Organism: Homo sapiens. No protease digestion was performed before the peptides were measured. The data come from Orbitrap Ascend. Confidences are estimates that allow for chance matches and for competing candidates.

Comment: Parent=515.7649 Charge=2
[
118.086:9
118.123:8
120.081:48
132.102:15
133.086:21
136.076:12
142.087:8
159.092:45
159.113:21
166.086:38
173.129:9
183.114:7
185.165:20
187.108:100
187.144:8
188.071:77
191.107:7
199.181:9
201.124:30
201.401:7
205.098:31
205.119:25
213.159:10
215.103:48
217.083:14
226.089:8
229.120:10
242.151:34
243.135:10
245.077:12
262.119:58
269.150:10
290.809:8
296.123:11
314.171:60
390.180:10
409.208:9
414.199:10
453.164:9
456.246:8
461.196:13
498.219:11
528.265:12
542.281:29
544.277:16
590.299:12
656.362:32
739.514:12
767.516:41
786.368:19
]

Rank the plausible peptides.
DVVVDLQGW
Confidence in the match: 0.99

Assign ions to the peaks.
187.108 [a2], 314.171 [b3], 262.119 [y2], 215.103 [b2], 159.092 [imm W], 205.098 [y1], 528.265 [b5], 414.199 [internal-DLQG], 390.180 [y3], 456.246 [internal-VDLQ]

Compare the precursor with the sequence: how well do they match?
Compared with the calculated m/z (515.7638), the error amounts to +2.1 ppm.

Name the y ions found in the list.
y1, y2 and y3.

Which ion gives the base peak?
m/z 187.108 corresponds to a2, i.e. the first 2 residues (DV), charge 1+, minus CO.

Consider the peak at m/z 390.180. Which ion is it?
m/z 390.180 is assigned as y3, that is, the last 3 residues (QGW), charge 1+.